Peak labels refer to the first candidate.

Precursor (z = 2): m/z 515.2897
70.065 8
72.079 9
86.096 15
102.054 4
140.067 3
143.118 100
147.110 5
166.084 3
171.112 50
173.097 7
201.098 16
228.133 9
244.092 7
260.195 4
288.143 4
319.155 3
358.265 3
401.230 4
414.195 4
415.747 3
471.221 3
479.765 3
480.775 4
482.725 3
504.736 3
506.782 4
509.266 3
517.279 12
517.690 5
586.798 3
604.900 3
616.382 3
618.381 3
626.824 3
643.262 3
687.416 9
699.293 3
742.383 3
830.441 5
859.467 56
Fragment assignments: a2 = 143.118, y8 = 859.467, b2 = 171.112, imm L/I = 86.096, imm V = 72.079, y6 = 687.416, b3 = 228.133, int. GDA = 244.092, y1 = 147.110, precursor-NH3²⁺ = 506.782, b5 = 414.195, y2 = 260.195, b6 = 471.221, y9²⁺ = 479.765, y5 = 616.382
Suggested sequence: AVGDAGLWLK
Conf.: 0.99
Chemical formula: C48H76N12O13 | Error: -0.6 ppm | Share of listed intensity explained: 71% | Cleavages seen: 8 of 9 | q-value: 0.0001 | Source protein: Elongation factor P (efp, G4T1W5) | Protein positions: 99-108 | Taxon: Methylotuvimicrobium alcaliphilum | Measured neutral mass: 1028.565 Da | Residues whose order the peaks leave open: L7-W8

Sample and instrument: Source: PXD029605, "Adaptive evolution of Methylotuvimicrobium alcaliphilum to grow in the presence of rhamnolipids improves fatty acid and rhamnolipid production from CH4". Species of origin: Methylotuvimicrobium alcaliphilum 20Z. The study asks how a Methylotuvimicrobium alcaliphilum strain adapted by laboratory evolution to tolerate rhamnolipids differs from its parent when grown on methane without rhamnolipids. The wild-type and adapted (DASS) strains were grown in triplicate in Pi medium under methane–air, and cells were harvested at 24 and 48 h for whole-proteome analysis. Proteomic results were combined with metabolite and fatty acid measurements. Sample details: material: cells; medium: Pi medium with methane. The enzyme used for digestion was trypsin. For these measurements the instrument was 6550 iFunnel Q-TOF LC/MS.